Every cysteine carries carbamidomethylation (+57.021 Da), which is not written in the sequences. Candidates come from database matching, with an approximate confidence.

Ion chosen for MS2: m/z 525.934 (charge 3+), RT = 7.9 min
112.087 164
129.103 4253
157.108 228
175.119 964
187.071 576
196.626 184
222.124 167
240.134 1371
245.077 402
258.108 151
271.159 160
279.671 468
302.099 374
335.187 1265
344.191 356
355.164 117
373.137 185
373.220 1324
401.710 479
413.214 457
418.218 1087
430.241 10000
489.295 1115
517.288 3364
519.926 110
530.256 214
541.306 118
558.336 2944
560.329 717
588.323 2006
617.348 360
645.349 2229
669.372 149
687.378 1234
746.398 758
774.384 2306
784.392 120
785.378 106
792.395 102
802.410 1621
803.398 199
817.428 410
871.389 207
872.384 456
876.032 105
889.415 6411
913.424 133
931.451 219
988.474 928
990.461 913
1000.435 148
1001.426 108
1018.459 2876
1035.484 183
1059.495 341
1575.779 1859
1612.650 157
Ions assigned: y1 +R = 175.12 | y3 +PT = 373.22 | y4 +G = 430.24 | y5 +K = 558.34 | y5++ = 279.67 | y6 +E = 687.38 | y6++ = 344.19 | y7 +D = 802.41 | y7++ = 401.71 | y8 +E = 931.45 | y9 +G = 988.47 | y10 +A = 1059.50 | y10++ = 530.26 | b4 = 418.22 | b5 +V = 517.29 | b6 +A = 588.32 | b7 +G = 645.35 | b8 +E = 774.38 | b9 +D = 889.42 | b10 +E = 1018.46 | y1-H2O = 157.11 | y4-NH3 = 413.21 | y5-NH3 = 541.31 | y5-NH3++ = 271.16 | y6-H2O = 669.37 | y6-H2O++ = 335.19 | y7-H2O = 784.39 | y7-NH3 = 785.38 | y8-H2O = 913.42 | b9-NH3 = 872.38 | b10-H2O = 1000.44 | b10-NH3 = 1001.43 | a5 = 489.30 | a6 = 560.33 | a7 = 617.35 | a8 = 746.40 | a10 = 990.46 | precursor-H2O+++ = 519.93 | precursor = 1575.78 | int GE = 187.07 | int ED = 245.08 | int AGE = 258.11 | int GED = 302.10 | int AGED = 373.14 | immonium R-NH3 = 112.09
Top hit: RFGGVAGEDEKGPTR (confidence 99%)
Elemental formula: C66H106N22O23; Theoretical neutral mass: 1574.7801 Da; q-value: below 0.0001; From protein: Uncharacterized protein (SMACR_05937, A0A8S8ZE80); Position in protein: 98-112; Protein's organism: Sordaria macrospora

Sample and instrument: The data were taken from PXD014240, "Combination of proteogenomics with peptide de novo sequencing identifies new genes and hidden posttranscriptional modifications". The sample comes from Sordaria macrospora. Proteogenomics study refining the genome annotation of the model fungus Sordaria macrospora by combining database searches, six-frame translation and de novo peptide sequencing. Wild-type mycelium was grown in different media (BMM, CM, SWG) and for different times (2 to 7 days) to cover developmental and physiological states, including detection of A-to-I RNA editing events. Recorded for this sample: strain: R19027 (wild type); genotype: wild type; genome: PRJNA391581; material: mycelium; time: 7 days; medium: BMM liquid medium; method: trypsin digestion, pH 8. Digestion was done with trypsin.